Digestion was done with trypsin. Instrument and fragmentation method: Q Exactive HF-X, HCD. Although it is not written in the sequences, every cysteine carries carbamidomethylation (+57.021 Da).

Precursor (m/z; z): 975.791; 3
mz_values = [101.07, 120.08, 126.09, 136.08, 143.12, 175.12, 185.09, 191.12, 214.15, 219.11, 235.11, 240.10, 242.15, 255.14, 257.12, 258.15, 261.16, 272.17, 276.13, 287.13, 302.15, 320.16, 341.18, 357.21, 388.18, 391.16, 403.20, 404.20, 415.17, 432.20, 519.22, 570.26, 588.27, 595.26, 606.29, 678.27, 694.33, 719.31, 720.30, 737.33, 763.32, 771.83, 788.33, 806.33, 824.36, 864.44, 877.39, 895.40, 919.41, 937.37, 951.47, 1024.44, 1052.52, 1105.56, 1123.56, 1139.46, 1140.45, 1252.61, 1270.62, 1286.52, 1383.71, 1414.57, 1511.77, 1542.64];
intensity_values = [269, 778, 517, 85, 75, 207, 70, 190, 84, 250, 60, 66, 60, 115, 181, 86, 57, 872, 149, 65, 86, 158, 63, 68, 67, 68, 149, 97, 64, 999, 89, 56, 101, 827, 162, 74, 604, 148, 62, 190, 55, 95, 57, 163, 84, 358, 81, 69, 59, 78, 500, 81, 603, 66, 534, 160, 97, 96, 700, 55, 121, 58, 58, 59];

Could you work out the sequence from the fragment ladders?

For the precursor at m/z 975.791 in charge state 3+, the neutral mass is 2924.351 Da.

From the C-terminus, the y series, with water plus one proton (19.018) as its origin:
y1 175.12: +156.10 = R
y2 272.17: +97.05 = P
y3 432.20: +160.03 = C(+57.02)
y4 595.26: +163.06 = Y
y5 694.33: +99.07 = V
y? 864.44: +170.11 = a gap consistent with A + V, or G + L/I
y? 951.47: +87.03 = S
y? 1052.52: +101.05 = T
y? 1123.56: +71.04 = A
y? 1270.62: +147.06 = F
y? 1383.71: +113.09 = L/I
y? 1511.77: +128.06 = Q
MH+ minus the last y ion: 1413.59 = a gap (residues unknown)

b fragments, read from the N-terminus, starting with one proton (1.007):
b2 219.11: +218.10 = a gap consistent with A + F
b3 320.16: +101.05 = T
b? 606.29: +286.13 = a gap (residues unknown)
b? 737.33: +131.04 = M
b? 824.36: +87.03 = S
b? 895.40: +71.04 = A
b? 1024.44: +129.04 = E
b? 1139.46: +115.02 = D
b? 1286.52: +147.06 = F
b? 1542.64: +256.12 = maybe Q + Q

Given the precursor mass, the b ion at 1286.52 and the y ion at 1511.77 break bonds that are 128.08 apart: Q

These singly charged ions give only part of the sequence: [gap 218.10]T[gap 286.13]MSAEDFQQLFATS[gap 170.11]VYCPR. L is written for L/I.

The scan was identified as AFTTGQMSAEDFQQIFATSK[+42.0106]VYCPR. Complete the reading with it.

The gap of 218.10 is AF, calculated 218.106.
The gap of 286.13 is TGQ, calculated 286.128.
The gap of 170.11 is K[+42.0106], calculated 170.106.
Its calculated mass is 2924.347 Da, and the precursor gives 2924.351.

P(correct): 0.99
Fragment annotation: 101.07: imm(Q), 120.08: imm(F), 126.09: imm(K(ac)-NH3), 136.08: imm(Y), 143.12: imm(K(ac)), 175.12: y1+, 191.12: a2+, 214.15: int. QI-CO, 219.11: b2+, 242.15: int. QI, 255.14: y2-NH3+, 257.12: int. QQ, 258.15: int. SK[+42.0106], 261.16: int. IF, 272.17: y2+, 276.13: int. FQ, 287.13: int. TGQ, 302.15: b3-H2O+, 320.16: b3+, 357.21: int. SK[+42.0106]V, 388.18: int. TTGQ, 391.16: int. DFQ, 403.20: b4-H2O+, 404.20: int. FQQ, 415.17: y3-NH3+, 432.20: y3+, 519.22: int. DFQQ, 588.27: b6-H2O+, 595.26: y4+, 606.29: b6+, 694.33: y5+, 720.30: b7-NH3+, 737.33: b7+, 824.36: b8+, 864.44: y6+, 877.39: b9-H2O+, 895.40: b9+, 951.47: y7+, 1024.44: b10+, 1052.52: y8+, 1123.56: y9+, 1139.46: b11+, 1252.61: y10-H2O+, 1270.62: y10+, 1286.52: b12+, 1383.71: y11+, 1511.77: y12+, 1542.64: b14+